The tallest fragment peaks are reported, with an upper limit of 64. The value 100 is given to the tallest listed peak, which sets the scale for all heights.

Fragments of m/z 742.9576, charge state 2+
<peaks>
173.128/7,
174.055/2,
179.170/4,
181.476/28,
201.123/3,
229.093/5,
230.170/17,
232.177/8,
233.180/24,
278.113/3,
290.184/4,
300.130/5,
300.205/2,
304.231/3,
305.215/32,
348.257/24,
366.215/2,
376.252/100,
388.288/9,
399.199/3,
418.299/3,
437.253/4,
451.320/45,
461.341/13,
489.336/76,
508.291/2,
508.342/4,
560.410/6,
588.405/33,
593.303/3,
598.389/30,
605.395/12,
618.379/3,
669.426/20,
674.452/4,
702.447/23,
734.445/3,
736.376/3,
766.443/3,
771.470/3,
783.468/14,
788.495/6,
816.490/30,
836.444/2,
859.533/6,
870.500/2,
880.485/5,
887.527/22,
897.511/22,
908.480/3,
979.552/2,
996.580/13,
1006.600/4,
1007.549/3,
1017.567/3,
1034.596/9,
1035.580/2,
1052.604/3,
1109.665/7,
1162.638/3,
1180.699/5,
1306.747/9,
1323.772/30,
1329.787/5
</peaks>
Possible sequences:
  [TMTpro]-AIVNNAFK[TMTpro] [99%]
Mods: a TMTpro tag on the N-terminus and a TMTpro tag on K8
Matched intensity: 72%
Precursor neutral mass: 1483.901 Da
Order taken from the database: none
Peak labels:
b1: 376.25
b2: 489.34
y1: 451.32
b3: 588.41
cleaved tag: 305.22
y2: 598.39
b5: 816.49
a1: 348.26
b4: 702.45
b6: 887.53
y5: 897.51
y3: 669.43
y4: 783.47
y6: 996.58
a2: 461.34
b7: 1034.60
y7: 1109.67
a3: 560.41
a5: 788.50
a6: 859.53
y5-NH3: 880.49
NN internal: 229.09
NNA internal: 300.13
a7: 1006.60
a4: 674.45
parent-NH3(2+): 734.45
b7-NH3: 1017.57
y4-NH3: 766.44
VNNA internal: 399.20
y6-NH3: 979.55
b6-NH3: 870.50

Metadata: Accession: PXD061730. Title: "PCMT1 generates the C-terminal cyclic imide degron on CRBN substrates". The study's record names Homo sapiens and Mus musculus. Conditions of this sample: run type: fraction series; material: hippocampus; tmt channels: wild type and Crbn knockout mice (4 each); fraction: 4. Proteins were cut into peptides with trypsin. The spectra come from Orbitrap Eclipse, and fragmentation was by HCD.